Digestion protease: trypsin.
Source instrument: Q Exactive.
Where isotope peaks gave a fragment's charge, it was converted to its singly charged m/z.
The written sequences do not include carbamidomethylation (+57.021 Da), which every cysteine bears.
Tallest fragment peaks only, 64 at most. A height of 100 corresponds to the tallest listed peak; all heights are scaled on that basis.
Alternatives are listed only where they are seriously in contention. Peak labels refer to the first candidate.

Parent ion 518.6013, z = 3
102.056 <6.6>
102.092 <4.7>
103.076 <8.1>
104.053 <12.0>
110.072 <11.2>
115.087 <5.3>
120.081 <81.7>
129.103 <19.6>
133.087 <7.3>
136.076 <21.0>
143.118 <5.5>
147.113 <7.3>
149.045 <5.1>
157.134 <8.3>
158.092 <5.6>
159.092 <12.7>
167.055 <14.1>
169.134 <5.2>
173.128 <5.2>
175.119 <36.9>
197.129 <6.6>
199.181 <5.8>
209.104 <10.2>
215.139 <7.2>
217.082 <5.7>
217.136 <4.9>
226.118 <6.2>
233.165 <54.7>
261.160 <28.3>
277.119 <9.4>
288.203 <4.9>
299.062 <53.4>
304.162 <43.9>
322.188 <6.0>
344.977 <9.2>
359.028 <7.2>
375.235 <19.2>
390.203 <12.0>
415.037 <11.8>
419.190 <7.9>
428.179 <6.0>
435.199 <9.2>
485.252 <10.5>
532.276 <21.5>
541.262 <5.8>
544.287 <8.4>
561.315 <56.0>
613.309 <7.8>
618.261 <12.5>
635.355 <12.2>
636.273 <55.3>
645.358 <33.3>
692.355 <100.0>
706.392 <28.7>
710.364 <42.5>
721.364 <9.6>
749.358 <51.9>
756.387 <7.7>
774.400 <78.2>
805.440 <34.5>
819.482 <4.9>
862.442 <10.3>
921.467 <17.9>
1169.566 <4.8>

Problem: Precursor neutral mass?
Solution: The neutral mass is 1552.782 Da, from (m/z − 1.00728) × 3.

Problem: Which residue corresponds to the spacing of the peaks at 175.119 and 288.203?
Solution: The gap equals 113.084 and corresponds to leucine or isoleucine (L/I), which has a residue mass of 113.084.

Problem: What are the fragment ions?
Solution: y_1 at 175.119, y_2 at 288.203, y_3 at 375.235, y_4 at 561.315, y_5 at 692.355, y_6 at 805.440, b_2 at 209.104, b_4 at 435.199, b_6 at 636.273, b_7 at 749.358, b_8 at 862.442, y_1-NH3 at 158.092, y_4-NH3 at 544.287, b_6-H2O at 618.261, a_7 at 721.364, internal PESN at 428.179, internal PESNL at 541.262, E immonium at 102.056, M immonium at 104.053, H immonium at 110.072, W immonium at 159.092

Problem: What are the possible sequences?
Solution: HAPESNLLMWSLR
Probability: 99%

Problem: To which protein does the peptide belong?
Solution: Mu-adaptin 1, putative (Tb07.13M20.120, Q57YC8), residues 341 to 353.